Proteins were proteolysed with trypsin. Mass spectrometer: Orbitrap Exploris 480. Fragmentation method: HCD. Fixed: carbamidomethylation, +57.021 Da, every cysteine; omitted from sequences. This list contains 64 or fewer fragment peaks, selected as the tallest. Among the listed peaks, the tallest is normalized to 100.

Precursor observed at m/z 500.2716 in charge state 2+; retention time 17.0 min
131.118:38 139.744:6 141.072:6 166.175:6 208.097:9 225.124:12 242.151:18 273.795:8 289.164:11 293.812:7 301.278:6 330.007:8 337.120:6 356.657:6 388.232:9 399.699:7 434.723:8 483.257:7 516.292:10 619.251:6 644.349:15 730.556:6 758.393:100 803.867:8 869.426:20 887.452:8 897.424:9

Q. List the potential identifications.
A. LQNQQVNR (confident, 99%)

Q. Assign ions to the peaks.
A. 225.124: b_2-NH3; 242.151: b_2; 289.164: y_2; 388.232: y_3; 516.292: y_4; 644.349: y_5; 758.393: y_6; 869.426: y_7-NH3

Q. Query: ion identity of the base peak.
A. Assignment for m/z 758.393: y_6, i.e. the last 6 residues (NQQVNR), charge 1+.